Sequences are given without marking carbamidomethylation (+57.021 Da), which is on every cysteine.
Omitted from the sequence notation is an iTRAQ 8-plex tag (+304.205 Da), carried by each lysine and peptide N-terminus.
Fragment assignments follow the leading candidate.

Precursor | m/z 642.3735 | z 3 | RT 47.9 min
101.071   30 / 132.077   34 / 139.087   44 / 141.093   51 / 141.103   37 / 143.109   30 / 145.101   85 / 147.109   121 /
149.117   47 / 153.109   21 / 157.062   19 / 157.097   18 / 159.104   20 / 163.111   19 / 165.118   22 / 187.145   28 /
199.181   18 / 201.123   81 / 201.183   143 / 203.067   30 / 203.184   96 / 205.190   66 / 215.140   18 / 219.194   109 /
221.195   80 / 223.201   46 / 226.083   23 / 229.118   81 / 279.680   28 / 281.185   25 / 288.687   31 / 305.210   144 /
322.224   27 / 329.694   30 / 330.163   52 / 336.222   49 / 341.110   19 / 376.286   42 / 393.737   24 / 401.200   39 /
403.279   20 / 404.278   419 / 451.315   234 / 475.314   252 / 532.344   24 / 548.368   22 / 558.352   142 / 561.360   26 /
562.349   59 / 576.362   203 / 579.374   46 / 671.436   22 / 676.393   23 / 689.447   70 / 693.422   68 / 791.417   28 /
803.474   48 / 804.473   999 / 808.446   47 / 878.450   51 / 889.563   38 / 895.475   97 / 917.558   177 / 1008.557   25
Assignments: b5 (804.47), b1 (404.28), b2 (475.31), y1 (451.32), b3 (576.36), b6 (917.56), cleaved tag (305.21), b3-H2O (558.35), y5 (895.48), int LD (229.12), int LS (201.12), b4 (689.45), y3 (693.42), y2-NH3 (562.35), int TLD (330.16), y5-NH3 (878.45), y4 (808.45), y2 (579.37), a1 (376.29), int ATLD (401.20), a6 (889.56), Imm-Q (101.07), int SD (203.07), y4-NH3 (791.42), y2-H2O (561.36), y6 (1008.56), y3-NH3 (676.39), b4-H2O (671.44), a3 (548.37)
Top candidate: VATLDILSDNQK, very strong
Modified residues: only the fixed ones
Chemical formula: C70[13C]14H145N21[15N]2O27
Monoisotopic mass: 1924.1091 Da
Precursor mass error: -5.4 ppm
Share of listed intensity explained: 70%
Order not fixed by the main ion series: none

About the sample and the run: Derived from Capra hircus. Experimental condition: strain: Anhui white goat; material: ovary; itraq mix: prepubertal and pubertal ovaries. Proteins were subjected to digestion with trypsin. Instrument of acquisition: Q Exactive HF.